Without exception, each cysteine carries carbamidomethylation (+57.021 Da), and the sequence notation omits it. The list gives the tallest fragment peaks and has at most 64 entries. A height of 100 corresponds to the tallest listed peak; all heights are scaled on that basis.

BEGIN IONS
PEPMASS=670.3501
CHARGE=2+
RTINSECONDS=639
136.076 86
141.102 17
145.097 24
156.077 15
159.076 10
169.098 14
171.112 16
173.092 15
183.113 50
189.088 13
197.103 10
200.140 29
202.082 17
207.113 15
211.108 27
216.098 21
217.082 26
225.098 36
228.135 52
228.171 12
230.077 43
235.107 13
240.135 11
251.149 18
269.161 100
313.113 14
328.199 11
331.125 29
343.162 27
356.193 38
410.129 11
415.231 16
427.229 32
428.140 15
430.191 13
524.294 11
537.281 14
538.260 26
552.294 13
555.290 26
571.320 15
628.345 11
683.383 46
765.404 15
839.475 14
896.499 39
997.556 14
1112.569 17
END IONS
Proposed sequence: INDTGGVKQASHL, firm, 99%
Modifications: none | Elemental formula: C56H94N18O20 | Bonds covered: 9 of 12 | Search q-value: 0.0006 | Observed mass: 1338.686 Da
Peaks accounted for:
internal-TG: 159.076
internal-DT-CO: 189.088
internal-SH-CO: 197.103
a(2): 200.140
internal-ND-CO: 202.082
b(2)-NH3: 211.108
internal-TGG: 216.098
internal-DT: 217.082
internal-SH: 225.098
b(2): 228.135
internal-VK: 228.171
internal-ND: 230.077
y(2)-H2O: 251.149
y(2): 269.161
internal-NDT-H2O: 313.113
internal-KQA: 328.199
internal-NDT: 331.125
b(3): 343.162
y(3): 356.193
internal-KQAS: 415.231
y(4): 427.229
y(5)-H2O: 537.281
y(5)-NH3: 538.260
y(5): 555.290
y(6): 683.383
y(8): 839.475
y(9): 896.499
y(11): 1112.569

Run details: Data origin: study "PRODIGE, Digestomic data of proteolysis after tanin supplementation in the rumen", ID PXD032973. Sample organism: Medicago x varia. Digestion enzyme: none used.